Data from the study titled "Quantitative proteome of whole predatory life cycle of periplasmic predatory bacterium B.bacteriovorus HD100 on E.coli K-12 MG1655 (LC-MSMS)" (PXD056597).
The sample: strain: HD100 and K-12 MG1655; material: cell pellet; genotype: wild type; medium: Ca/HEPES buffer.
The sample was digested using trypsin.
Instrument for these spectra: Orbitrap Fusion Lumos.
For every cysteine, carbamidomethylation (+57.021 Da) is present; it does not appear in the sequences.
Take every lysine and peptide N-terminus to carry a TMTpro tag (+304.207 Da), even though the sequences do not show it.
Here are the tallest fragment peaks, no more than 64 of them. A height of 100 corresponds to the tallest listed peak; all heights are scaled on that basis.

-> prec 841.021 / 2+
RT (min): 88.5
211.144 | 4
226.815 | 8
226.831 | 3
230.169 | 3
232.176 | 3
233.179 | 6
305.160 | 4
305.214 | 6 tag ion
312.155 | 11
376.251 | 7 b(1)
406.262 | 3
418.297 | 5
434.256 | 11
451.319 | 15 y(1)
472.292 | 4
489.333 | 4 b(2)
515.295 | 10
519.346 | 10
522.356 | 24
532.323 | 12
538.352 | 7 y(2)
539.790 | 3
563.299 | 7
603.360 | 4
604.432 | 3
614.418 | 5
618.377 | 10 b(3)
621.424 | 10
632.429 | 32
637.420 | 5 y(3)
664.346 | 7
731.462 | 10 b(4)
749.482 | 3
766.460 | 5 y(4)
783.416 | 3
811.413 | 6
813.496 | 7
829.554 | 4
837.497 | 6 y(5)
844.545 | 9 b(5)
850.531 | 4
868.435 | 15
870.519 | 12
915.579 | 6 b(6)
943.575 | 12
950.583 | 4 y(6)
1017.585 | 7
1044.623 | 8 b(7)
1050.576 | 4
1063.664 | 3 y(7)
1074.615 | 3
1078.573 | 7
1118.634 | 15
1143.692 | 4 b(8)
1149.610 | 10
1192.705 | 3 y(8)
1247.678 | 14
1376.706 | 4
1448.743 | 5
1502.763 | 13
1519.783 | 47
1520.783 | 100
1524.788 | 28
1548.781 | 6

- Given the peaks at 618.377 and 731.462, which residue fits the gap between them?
  The spacing of 113.085 matches leucine or isoleucine (L/I), whose residue mass is 113.084.

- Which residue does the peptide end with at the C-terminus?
  Residue: lysine (K).

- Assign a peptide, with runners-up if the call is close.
  ALELLAEVSK
Match confidence: secure
Next best: none in contention
Further peaks fit a co-eluting peptide: EETFGPLAPLFR, charge 2, m/z 840.97; its peaks: y(4) (532.323); b(2) (563.299); y(5) (603.360); b(3) (664.346); b(4) (811.413); y(7) (813.496); b(5) (868.435); y(8) (870.519); y(9) (1017.585); b(7) (1078.573); y(10) (1118.634); b(8) (1149.610); y(11) (1247.678)